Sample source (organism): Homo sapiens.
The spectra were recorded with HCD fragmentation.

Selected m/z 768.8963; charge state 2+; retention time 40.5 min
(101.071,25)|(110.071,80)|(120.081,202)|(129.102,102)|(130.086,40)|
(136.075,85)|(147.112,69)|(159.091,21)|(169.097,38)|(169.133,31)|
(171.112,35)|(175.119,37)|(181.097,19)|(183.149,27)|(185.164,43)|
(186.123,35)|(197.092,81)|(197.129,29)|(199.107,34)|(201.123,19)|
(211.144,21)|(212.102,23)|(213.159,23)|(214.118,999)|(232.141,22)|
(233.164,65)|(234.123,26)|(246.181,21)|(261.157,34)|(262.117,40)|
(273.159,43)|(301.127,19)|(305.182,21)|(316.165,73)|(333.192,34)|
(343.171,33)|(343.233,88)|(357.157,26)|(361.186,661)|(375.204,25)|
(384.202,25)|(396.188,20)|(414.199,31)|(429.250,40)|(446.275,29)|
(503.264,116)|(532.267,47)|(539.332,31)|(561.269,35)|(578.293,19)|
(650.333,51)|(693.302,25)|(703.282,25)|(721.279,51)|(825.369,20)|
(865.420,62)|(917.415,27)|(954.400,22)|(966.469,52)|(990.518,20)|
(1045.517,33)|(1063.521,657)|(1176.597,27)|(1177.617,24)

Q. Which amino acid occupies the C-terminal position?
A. Lysine, i.e. K.

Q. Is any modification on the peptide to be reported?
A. Yes. The peptide carries the following: carbamidomethylation on C11.

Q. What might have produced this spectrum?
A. VNFIPTGSAFC[Carbamidomethyl]PVK (confidence 99%)

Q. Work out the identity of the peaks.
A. 147.112 is y1+ | 246.181 is y2+ | 343.233 is y3+ | 503.264 is y4+ | 650.333 is y5+ | 865.420 is y8+ | 966.469 is y9+ | 1063.521 is y10+ | 532.267 is y10++ | 1176.597 is y11+ | 214.118 is b2+ | 361.186 is b3+ | 129.102 is y1-H2O+ | 130.086 is y1-NH3+ | 396.188 is y7-NH3++ | 1045.517 is y10-H2O+ | 197.092 is b2-NH3+ | 186.123 is a2+ | 333.192 is a3+ | 169.133 is PV-CO internal | 171.112 is PT-CO internal | 181.097 is PT-H2O internal | 183.149 is IP-CO internal | 197.129 is PV internal | 199.107 is PT internal | 211.144 is IP internal | 233.164 is FI-CO internal | 234.123 is NF-CO internal | 261.157 is FI internal | 262.117 is NF internal | 357.157 is C[Carbamidomethyl]PV internal | 375.204 is NFI internal | 414.199 is PTGSA internal | 561.269 is PTGSAF internal | 120.081 is immonium F

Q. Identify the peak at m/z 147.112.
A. Peak at m/z 147.112, assigned y1+: the last residue (K), charge 1+.

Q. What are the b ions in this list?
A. b2 and b3.

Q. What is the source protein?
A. Glucocorticoid-induced transcript 1 protein (GLCCI1, Q86VQ1), residues 451 to 464.